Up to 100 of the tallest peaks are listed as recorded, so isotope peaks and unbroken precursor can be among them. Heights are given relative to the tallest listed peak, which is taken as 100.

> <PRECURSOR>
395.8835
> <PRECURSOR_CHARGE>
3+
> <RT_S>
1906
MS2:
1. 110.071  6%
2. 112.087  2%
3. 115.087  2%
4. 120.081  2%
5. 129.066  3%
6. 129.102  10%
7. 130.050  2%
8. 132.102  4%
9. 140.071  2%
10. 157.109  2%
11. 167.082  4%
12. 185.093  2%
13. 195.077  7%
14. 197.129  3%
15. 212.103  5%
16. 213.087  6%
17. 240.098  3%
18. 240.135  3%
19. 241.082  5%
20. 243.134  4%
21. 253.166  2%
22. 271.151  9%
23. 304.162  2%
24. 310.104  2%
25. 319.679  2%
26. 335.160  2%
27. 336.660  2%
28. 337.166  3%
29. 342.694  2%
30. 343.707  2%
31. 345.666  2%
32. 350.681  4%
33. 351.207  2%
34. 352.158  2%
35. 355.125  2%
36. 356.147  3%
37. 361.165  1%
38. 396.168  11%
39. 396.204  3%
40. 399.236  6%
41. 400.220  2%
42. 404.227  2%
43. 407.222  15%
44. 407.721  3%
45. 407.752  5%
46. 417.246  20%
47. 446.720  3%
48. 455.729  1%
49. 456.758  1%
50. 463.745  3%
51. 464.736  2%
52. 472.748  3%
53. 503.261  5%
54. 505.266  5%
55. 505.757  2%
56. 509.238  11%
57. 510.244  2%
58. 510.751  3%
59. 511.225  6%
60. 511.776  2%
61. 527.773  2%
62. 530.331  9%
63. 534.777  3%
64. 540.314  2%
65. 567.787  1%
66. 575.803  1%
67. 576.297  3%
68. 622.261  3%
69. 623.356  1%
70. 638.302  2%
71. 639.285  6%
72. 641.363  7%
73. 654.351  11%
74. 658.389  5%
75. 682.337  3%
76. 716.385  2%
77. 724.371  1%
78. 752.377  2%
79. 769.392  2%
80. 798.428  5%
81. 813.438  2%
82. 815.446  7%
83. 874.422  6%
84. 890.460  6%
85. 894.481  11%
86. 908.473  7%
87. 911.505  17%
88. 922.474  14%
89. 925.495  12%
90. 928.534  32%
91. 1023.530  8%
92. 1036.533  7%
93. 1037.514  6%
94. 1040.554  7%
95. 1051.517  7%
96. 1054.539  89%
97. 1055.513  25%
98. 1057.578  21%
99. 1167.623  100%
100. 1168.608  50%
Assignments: 132.10 is y1 +L, 417.25 is y3 +RE, 530.33 is y4 +I, 658.39 is y5 +Q, 407.75 is y6^2 +R, 928.53 is y7 +N, 1057.58 is y8 +E, 769.39 is b6, 925.50 is b7 +R, 1054.54 is b8 +E, 527.77 is b8^2, 243.13 is y2-H2O, 399.24 is y3-H2O, 400.22 is y3-NH3, 641.36 is y5-NH3, 911.51 is y7-NH3, 1040.55 is y8-NH3, 240.10 is b2-H2O, 241.08 is b2-NH3, 355.13 is b3-NH3, 511.23 is b4-NH3, 638.30 is b5-H2O, 639.29 is b5-NH3, 908.47 is b7-NH3, 1036.53 is b8-H2O, 1037.51 is b8-NH3, 112.09 is imm(R-NH3)
Top hit: QENRQIREL (firm, 99%)
Molecular formula: C48H84N18O17
Bond coverage: 8 of 8
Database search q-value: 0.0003
From protein: FGFR1 oncogene partner 2 (FGFR1OP2, Q9NVK5)
Protein positions: 71-79
Precursor neutral mass: 1184.629 Da
Order not fixed by the main ion series: none

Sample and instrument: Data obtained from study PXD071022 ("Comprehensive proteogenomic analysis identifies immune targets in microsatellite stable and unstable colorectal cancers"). Organism of origin: Homo sapiens. Conditions of this sample: material: primary tumor tissue (large intestine); clinical group: colorectal adenocarcinoma; extract: HLA class I peptides (W6/32 immunoprecipitation). There was no protease digestion in this experiment. Spectrometer: Orbitrap Ascend.